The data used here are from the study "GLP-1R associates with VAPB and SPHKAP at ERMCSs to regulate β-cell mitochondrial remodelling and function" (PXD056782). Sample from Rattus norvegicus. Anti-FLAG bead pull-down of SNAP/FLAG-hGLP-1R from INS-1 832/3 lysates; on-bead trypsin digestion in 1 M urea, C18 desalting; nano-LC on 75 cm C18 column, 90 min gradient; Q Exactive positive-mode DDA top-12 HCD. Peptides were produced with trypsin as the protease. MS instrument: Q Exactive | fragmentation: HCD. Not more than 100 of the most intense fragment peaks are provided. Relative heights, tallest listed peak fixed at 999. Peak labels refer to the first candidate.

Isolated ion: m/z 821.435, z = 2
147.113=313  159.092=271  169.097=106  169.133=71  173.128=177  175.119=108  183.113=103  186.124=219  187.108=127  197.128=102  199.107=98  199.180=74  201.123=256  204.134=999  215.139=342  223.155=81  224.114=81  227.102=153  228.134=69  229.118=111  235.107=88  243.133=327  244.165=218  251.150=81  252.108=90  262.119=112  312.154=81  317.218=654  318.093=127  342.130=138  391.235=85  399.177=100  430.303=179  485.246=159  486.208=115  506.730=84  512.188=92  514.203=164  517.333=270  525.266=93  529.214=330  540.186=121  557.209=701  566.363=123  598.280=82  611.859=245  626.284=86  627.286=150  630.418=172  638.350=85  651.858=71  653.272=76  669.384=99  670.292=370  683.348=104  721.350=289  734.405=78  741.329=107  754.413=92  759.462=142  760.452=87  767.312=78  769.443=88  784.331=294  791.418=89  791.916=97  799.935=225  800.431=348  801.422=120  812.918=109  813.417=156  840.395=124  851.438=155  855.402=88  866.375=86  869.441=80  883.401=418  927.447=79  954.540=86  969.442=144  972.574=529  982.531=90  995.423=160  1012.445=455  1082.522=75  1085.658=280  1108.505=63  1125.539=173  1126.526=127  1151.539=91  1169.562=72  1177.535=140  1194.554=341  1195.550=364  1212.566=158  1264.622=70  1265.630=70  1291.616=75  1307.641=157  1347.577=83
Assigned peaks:
* 147.113 = y1 +K
* 204.134 = y2 +G
* 317.218 = y3 +L
* 430.303 = y4 +L
* 517.333 = y5 +S
* 630.418 = y6 +L
* 759.462 = y7 +E
* 972.574 = y9 +NV
* 1085.658 = y10 +I
* 611.859 = y11(2+) +H
* 557.209 = b4
* 670.292 = b5 +I
* 784.331 = b6 +N
* 883.401 = b7 +V
* 1012.445 = b8 +E
* 506.730 = b8(2+)
* 1125.539 = b9 +L
* 1212.566 = b10 +S
* 186.124 = y2-H2O
* 187.108 = y2-NH3
* 540.186 = b4-NH3
* 653.272 = b5-NH3
* 767.312 = b6-NH3
* 866.375 = b7-NH3
* 995.423 = b8-NH3
* 1108.505 = b9-NH3
* 1194.554 = b10-H2O
* 1195.550 = b10-NH3
* 598.280 = b10-NH3(2+)
* 1307.641 = b11-H2O
* 529.214 = a4
* 812.918 = parent-NH3(2+)
* 173.128 = internal LS-CO
* 183.113 = internal LS-H2O
* 201.123 = internal LS
* 215.139 = internal EL-CO
* 223.155 = internal HI-CO
* 224.114 = internal NH-CO
* 228.134 = internal IN
* 229.118 = internal VE
* 243.133 = internal EL
* 251.150 = internal HI
* 252.108 = internal NH
* 262.119 = internal FN
* 399.177 = internal FNH
* 813.417 = parent-NH3(2+) 13C
Call: [+43.0058]-DFNHINVELSLLGK 0.50
Observed mass: 1640.855 Da